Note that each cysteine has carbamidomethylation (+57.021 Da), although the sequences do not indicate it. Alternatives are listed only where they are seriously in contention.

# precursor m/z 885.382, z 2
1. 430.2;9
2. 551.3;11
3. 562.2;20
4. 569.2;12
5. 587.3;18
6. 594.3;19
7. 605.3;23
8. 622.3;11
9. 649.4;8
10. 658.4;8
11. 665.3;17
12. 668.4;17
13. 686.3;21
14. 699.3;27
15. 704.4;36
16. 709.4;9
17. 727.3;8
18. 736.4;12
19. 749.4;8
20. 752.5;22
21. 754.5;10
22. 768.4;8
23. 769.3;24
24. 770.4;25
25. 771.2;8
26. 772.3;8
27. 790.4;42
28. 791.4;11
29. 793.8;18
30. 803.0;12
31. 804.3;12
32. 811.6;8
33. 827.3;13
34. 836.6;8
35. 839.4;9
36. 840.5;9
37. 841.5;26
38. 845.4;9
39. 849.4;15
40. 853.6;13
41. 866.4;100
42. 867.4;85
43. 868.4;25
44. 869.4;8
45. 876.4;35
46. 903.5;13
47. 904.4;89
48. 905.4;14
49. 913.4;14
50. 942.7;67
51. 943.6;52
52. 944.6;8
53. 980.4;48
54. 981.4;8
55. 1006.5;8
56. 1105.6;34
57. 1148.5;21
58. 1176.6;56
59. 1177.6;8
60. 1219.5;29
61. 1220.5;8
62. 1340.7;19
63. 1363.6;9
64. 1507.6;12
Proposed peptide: SRAADTM[Oxidation]CAPAAGSSGPF
Assignment confidence: 0.90
Mods: oxidation on M7
Molecular formula: C71H112N22O27S2
Calculated mass: 1768.7509 Da
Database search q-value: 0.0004
Source protein: Leucine-rich repeat neuronal protein 4 (LRRN4, Q8WUT4)
Position in protein: 332-349
Species: Homo sapiens
Order not shown by the fragments: S1-M7, C8-A9, P10-A11, G13-S14, S15-G16
Assignments: 551.3 (y6+), 622.3 (y7+), 749.4 (b7+), 754.5 (b16++), 790.4 (y9+), 791.4 (y9+ isotope), 803.0 (b17++), 876.4 (parent-H2O++), 980.4 (b9+), 981.4 (b9+ isotope), 1148.5 (b11+), 1219.5 (b12+), 1220.5 (b12+ isotope), 1363.6 (b14+), 1507.6 (b16+)

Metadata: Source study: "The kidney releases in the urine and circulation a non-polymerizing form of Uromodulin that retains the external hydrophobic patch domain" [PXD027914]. Material from Homo sapiens was analysed. The proteins were cleaved with chymotrypsin. Spectra were acquired by CID fragmentation. Low-resolution MS/MS; allow 0.5 m/z on fragment masses.